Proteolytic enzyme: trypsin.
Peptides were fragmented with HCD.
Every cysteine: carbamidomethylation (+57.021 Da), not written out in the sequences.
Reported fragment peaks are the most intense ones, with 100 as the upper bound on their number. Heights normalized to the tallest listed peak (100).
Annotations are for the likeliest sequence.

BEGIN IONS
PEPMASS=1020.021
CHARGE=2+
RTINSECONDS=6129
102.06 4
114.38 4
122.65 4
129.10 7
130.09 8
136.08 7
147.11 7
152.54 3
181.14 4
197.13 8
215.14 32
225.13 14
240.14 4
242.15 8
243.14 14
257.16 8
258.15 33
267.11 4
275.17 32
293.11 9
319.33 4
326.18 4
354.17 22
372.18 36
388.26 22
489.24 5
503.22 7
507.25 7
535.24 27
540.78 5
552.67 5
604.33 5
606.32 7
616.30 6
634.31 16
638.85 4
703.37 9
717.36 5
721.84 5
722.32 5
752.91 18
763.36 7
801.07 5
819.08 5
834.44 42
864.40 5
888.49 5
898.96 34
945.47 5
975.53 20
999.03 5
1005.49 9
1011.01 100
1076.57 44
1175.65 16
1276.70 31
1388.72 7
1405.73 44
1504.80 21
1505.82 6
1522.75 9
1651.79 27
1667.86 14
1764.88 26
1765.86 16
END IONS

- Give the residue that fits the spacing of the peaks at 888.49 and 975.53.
  Peak-to-peak difference 87.04; matches serine (S), residue mass 87.03.

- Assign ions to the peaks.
  147.11 → y1 +K
275.17 → y2 +Q
388.26 → y3 +I
604.33 → y5 +SE
888.49 → y7 +RQ
975.53 → y8 +S
1076.57 → y9 +T
1175.65 → y10 +V
1276.70 → y11 +T
638.85 → y11²⁺
1405.73 → y12 +E
703.37 → y12²⁺
1504.80 → y13 +V
752.91 → y13²⁺
1667.86 → y14 +Y
834.44 → y14²⁺
898.96 → y15²⁺ +E
243.14 → b2 +EI
372.18 → b3 +E
535.24 → b4 +Y
634.31 → b5 +V
763.36 → b6 +E
864.40 → b7 +T
1522.75 → b13
1651.79 → b14 +E
1764.88 → b15 +I
129.10 → y1-H2O
130.09 → y1-NH3
257.16 → y2-H2O
258.15 → y2-NH3
1388.72 → y12-NH3
225.13 → b2-H2O
354.17 → b3-H2O
616.30 → b5-H2O
945.47 → b8-H2O
102.06 → a1
215.14 → a2
507.25 → a4
606.32 → a5
1011.01 → precursor-H2O²⁺
242.15 → internal IQ
293.11 → internal EY
136.08 → immonium Y

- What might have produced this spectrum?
  1) EIEYVETVTSRQSEIQK 0.99

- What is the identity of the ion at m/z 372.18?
  The peak at m/z 372.18 is b3: the first 3 residues (EIE), charge 1+.

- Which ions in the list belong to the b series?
  b2, b3, b4, b5, b6, b7, b13, b14 and b15.

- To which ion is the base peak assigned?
  The ion observed at m/z 1011.01 is precursor-H2O²⁺. It represents the whole peptide after loss of water.